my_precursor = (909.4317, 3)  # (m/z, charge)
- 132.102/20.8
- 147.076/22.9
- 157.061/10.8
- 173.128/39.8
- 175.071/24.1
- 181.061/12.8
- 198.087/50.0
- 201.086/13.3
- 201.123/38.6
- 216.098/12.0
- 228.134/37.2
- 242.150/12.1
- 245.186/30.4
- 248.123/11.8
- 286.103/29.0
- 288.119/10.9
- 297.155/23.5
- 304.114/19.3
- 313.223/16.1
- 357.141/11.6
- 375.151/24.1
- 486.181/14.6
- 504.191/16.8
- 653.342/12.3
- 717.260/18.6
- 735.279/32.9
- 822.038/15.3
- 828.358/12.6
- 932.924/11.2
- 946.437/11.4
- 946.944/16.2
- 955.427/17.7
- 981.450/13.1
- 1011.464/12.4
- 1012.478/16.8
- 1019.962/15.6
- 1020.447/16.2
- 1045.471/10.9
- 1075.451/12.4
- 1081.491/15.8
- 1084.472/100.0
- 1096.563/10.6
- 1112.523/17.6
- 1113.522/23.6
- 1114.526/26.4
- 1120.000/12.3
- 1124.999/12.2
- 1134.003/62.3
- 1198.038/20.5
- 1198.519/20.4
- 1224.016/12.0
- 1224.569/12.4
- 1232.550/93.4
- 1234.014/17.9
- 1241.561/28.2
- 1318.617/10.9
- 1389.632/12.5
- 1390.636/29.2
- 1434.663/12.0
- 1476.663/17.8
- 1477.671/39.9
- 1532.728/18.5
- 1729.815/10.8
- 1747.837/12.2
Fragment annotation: y1+ +L at 132.102, y2+ +I at 245.186, b2+ +SS at 175.071, b3+ +E at 304.114, b4+ +A at 375.151, b5+ +E at 504.191, b8+ +SGS at 735.279, b13+ at 1318.617, b18++ at 955.427, b20++ +EE at 1084.472, b21++ +V at 1134.003, b22++ +Q at 1198.038, b23++ +S at 1241.561, b2-H2O+ at 157.061, b3-H2O+ at 286.103, b4-H2O+ at 357.141, b5-H2O+ at 486.181, b21-H2O++ at 1124.999, b23-H2O++ at 1232.550, a2+ at 147.076, int(SI-CO) at 173.128, int(QS-H2O) at 198.087, int(EA) at 201.086, int(SI) at 201.123, int(QS) at 216.098, int(VQ) at 228.134, int(SEA) at 288.119
Top hit: SSEAESGSPETKKPTFMDEEVQSIL
Confidence: 0.99
Alternatives: -
Chemical formula: C115H184N28O46S; Theoretical neutral mass: 2725.2640 Da; Precursor mass error: +3.4 ppm; Share of listed intensity explained: 58%; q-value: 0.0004; Organism: Homo sapiens; Order taken from the database: S6-S8, P9-K13, P14-D18

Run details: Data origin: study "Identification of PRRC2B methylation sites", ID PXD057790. Species sampled: Homo sapiens. Peptides were generated by digestion with chymotrypsin. The measurements used Q Exactive as the mass spectrometer and HCD for fragmentation.